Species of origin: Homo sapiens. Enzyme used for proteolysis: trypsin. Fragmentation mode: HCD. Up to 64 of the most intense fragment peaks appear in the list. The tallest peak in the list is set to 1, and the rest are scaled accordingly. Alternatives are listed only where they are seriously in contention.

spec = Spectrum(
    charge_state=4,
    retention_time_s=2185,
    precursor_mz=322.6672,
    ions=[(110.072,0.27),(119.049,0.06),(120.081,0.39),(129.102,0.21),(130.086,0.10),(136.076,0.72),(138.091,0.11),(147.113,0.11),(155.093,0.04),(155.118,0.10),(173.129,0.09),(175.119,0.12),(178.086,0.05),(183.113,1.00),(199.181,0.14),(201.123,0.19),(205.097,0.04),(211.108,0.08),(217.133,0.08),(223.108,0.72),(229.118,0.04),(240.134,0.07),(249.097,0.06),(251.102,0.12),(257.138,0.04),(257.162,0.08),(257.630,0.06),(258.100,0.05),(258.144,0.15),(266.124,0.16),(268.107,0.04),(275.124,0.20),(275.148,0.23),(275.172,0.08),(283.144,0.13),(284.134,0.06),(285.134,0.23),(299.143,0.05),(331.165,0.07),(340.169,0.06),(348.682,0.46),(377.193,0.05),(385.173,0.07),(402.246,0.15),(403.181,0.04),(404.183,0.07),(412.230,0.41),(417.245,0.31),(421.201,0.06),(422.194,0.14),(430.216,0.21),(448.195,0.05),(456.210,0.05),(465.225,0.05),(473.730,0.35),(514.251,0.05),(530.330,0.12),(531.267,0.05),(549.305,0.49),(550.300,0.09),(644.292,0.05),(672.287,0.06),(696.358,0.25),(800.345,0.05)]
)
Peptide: EVLSYFHHQK
ID confidence: 0.99
Modified residues: none | Theoretical neutral mass: 1286.6408 Da | Error: -0.8 ppm | Explained intensity: 60% | Cleavages seen: 8 of 9 | Protein: Condensin-2 complex subunit G2 (NCAPG2, Q86XI2) | Residues: 308-317 | Taxon: Homo sapiens | Residues whose order the peaks leave open: E1-V2
Assigned peaks:
136.076 → immonium Y
223.108 → int(SY-CO)
348.682 → y5²⁺
412.230 → y3
120.081 → immonium F
473.730 → y7²⁺
110.072 → immonium H
696.358 → y5
285.134 → int(FH)
275.148 → y4²⁺
430.216 → y6²⁺
129.102 → y1-H2O
275.124 → int(HH)
201.123 → a2
266.124 → int(HQ)
258.144 → y2-NH3
422.194 → int(FHH)
251.102 → int(SY)
138.091 → y2²⁺
147.113 → y1
130.086 → y1-NH3
257.162 → y2-H2O
211.108 → b2-H2O
275.172 → y2
340.169 → y5-NH3²⁺
448.195 → int(YFH)
257.138 → int(FH-CO)
229.118 → b2
403.181 → int(HHQ)